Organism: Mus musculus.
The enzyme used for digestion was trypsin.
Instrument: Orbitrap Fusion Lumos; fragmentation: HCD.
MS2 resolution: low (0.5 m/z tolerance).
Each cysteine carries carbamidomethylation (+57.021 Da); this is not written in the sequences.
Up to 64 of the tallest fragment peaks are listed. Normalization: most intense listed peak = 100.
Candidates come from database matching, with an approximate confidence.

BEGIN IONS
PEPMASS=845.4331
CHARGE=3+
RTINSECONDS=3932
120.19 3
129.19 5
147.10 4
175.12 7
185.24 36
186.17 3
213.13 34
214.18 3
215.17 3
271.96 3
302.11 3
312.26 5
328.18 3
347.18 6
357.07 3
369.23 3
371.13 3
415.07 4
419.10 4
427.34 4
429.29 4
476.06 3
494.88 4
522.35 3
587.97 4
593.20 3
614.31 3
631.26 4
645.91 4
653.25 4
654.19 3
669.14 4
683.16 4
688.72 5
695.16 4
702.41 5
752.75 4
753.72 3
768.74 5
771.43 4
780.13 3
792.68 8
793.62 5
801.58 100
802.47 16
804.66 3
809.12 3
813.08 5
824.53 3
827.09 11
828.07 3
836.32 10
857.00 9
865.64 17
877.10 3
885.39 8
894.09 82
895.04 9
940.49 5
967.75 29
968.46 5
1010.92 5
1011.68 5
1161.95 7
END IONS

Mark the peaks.
* 175.12 = y1
* 347.18 = y3
* 702.41 = y12^2
* 801.58 = y14^2
* 865.64 = y15^2
* 894.09 = y16^2
* 967.75 = y17^2
* 213.13 = b2
* 312.26 = b3
* 427.34 = b4
* 185.24 = a2
* 120.19 = imm F

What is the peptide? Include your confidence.
VLVDSSFGQPTTQGEVRKEEATR (confident, 99%)

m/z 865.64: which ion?
You are looking at y15^2 at m/z 865.64, which corresponds to the last 15 residues (QPTTQGEVRKEEATR), charge 2+.

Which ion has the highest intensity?
m/z 801.58 = y14^2; the last 14 residues (PTTQGEVRKEEATR), charge 2+.

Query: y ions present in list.
y1, y3, y12, y14, y15, y16 and y17.

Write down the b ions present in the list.
b2, b3 and b4.